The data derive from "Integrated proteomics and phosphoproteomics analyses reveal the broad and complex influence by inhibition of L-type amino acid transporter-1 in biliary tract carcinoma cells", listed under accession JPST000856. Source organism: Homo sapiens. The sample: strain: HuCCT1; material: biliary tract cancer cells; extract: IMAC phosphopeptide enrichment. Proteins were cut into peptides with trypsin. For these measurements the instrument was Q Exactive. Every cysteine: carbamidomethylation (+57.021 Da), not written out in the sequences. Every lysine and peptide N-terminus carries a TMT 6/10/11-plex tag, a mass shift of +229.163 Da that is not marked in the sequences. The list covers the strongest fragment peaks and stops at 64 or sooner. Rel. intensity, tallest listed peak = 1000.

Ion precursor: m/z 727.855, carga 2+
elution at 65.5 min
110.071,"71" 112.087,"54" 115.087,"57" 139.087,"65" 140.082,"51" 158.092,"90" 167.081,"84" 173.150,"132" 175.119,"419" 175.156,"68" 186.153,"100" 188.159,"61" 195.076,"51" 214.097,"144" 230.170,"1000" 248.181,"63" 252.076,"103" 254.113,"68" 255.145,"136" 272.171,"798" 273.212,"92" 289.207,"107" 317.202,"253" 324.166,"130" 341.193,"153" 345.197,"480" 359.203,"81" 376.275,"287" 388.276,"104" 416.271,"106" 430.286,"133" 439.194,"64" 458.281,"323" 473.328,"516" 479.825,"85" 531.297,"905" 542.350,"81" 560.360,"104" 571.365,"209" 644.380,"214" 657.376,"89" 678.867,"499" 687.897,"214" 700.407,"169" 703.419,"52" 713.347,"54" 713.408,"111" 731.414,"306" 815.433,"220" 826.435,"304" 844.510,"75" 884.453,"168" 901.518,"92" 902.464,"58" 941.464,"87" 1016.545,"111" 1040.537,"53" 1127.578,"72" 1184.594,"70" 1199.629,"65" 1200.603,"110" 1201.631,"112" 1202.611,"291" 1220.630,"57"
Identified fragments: 175.119 = y1; 272.171 = y2; 317.202 = b1; 416.271 = b2; 531.297 = b3; 644.380 = b4; 731.414 = b5; 901.518 = b7; 1016.545 = b8; 158.092 = y1-NH3; 255.145 = y2-NH3; 341.193 = y3-H3PO4; 826.435 = y8-H3PO4; 941.464 = y9-H3PO4; 1040.537 = y10-H3PO4; 713.408 = b5-H2O; 289.207 = a1; 388.276 = a2; 703.419 = a5; 678.867 = p-H3PO4++; 112.087 = immonium R-NH3; 230.170 = tag ion
Peptide call: SVDISLGDS(ph)PR (confident)
Formula: C55[13C]4H101N15[15N]O24P | Monoisotopic mass: 1453.7017 Da | Bond coverage: 9 of 10 | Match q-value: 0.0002 | Protein: Pleckstrin homology domain-containing family A member 7 (PLEKHA7, Q6IQ23) | Position in protein: 604-614 | Protein's organism: Homo sapiens | Observed mass: 1453.695 Da